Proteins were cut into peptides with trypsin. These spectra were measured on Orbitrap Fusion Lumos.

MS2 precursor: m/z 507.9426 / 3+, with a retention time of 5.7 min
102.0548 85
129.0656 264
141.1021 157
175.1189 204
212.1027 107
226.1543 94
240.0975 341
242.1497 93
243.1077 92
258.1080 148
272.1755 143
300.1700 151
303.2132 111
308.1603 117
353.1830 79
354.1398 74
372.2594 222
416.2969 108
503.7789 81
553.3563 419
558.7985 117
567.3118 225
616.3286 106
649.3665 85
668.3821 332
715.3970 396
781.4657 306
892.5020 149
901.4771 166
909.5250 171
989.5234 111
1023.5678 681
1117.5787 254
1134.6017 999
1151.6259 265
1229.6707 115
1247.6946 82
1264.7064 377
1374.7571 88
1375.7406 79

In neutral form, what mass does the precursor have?
1520.806 Da [(m/z − 1.00728) × 3].

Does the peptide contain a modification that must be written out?
No, there is none to report.

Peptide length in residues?
Residue count: 12.

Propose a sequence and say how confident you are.
* EQIQNQLDHLKR	99%

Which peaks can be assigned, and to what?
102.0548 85 a(1)
129.0656 264 none
141.1021 157 none
175.1189 204 y(1)
212.1027 107 none
226.1543 94 none
240.0975 341 b(2)-18
242.1497 93 QI internal
243.1077 92 QN internal
258.1080 148 b(2)
272.1755 143 none
300.1700 151 none
303.2132 111 y(2)
308.1603 117 none
353.1830 79 b(3)-18
354.1398 74 none
372.2594 222 none
416.2969 108 y(3)
503.7789 81 y(8)-17^2
553.3563 419 y(4)
558.7985 117 none
567.3118 225 y(9)-18^2
616.3286 106 none
649.3665 85 none
668.3821 332 y(5)
715.3970 396 none
781.4657 306 y(6)
892.5020 149 y(7)-17
901.4771 166 none
909.5250 171 y(7)
989.5234 111 none
1023.5678 681 y(8)
1117.5787 254 none
1134.6017 999 y(9)-17
1151.6259 265 y(9)
1229.6707 115 none
1247.6946 82 y(10)-17
1264.7064 377 y(10)
1374.7571 88 y(11)-18
1375.7406 79 y(11)-17

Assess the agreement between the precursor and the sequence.
Theoretical m/z = 507.9426, thus error = 0.0 ppm.